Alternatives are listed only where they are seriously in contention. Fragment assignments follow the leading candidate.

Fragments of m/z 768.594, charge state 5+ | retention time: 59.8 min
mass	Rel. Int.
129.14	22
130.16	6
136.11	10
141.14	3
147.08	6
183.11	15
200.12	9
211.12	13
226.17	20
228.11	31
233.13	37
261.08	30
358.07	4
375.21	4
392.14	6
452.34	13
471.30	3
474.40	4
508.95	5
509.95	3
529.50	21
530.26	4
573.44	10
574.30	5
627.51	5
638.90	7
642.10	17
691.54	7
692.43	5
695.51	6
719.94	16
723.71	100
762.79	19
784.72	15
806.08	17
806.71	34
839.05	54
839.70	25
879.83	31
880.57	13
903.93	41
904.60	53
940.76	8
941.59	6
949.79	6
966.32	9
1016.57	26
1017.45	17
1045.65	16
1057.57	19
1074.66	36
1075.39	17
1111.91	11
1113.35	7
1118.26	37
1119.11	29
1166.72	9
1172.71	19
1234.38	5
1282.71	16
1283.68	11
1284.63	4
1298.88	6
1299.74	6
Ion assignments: 147.08 [y1 +K] | 474.40 [y4 +AQK] | 573.44 [y5 +V] | 1057.57 [y9] | 529.50 [y9^2] | 1282.71 [y11 +PK] | 642.10 [y11^2] | 691.54 [y12^2 +V] | 940.76 [y16^2] | 627.51 [y16^3] | 1234.38 [y21^2] | 1298.88 [y22^2 +E] | 903.93 [y23^3 +I] | 949.79 [y24^3 +H] | 1016.57 [y26^3 +PC] | 1045.65 [y27^3 +S] | 1074.66 [y28^3 +S] | 1118.26 [y29^3 +M] | 228.11 [b2 +IN] | 129.14 [y1-18] | 211.12 [b2-17] | 471.30 [b4-17] | 1113.35 [b10-17] | 200.12 [a2] | 1111.91 [y19^2 or y29-18^3] | 136.11 [Y immonium] | 574.30 [y5 isotope] | 1283.68 [y11 isotope]
Putative peptide: INPYMSSPCHIEMILTEKEQIVPKPEEEVAQKK (99%)
Formula: C169H276N42O53S3; Theoretical neutral mass: 3837.9355 Da; Intensity explained: 38%; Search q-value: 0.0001

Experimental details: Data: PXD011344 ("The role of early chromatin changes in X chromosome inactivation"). This sample is of Mus musculus origin. Conditions of this sample: strain: TX1072 female embryonic stem cell line or derived clone; material: embryonic stem cell nuclear extract; extract: anti-FLAG immunoprecipitation, on-bead digest. Digest: trypsin. Fragmentation was carried out by HCD, with Orbitrap Fusion as the instrument. Low-resolution MS/MS; allow 0.5 m/z on fragment masses.